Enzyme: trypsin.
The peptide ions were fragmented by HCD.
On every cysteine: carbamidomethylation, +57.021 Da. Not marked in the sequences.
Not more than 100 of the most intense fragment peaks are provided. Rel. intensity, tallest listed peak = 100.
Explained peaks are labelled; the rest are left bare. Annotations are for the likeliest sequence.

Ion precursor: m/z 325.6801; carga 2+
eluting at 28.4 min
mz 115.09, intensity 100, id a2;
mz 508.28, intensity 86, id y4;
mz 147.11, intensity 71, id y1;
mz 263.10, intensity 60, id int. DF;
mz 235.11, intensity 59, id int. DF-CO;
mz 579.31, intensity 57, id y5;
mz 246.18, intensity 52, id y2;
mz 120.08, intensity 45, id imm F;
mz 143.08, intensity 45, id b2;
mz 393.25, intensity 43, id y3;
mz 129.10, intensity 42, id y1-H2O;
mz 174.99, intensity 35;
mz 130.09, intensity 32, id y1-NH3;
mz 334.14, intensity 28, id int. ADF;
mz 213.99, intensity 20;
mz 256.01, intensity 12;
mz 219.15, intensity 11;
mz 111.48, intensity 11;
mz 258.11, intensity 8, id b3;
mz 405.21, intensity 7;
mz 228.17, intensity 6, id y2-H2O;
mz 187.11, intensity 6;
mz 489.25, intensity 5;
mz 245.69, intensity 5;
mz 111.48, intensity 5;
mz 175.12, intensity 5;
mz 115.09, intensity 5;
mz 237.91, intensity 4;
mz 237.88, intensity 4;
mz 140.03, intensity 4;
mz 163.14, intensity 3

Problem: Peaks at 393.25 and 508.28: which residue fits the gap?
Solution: With a residue mass of 115.03, aspartate (D) matches the gap of 115.03.

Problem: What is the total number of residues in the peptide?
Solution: Length: 6 residues.

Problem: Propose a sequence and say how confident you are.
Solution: AADFVK (prob. 0.98)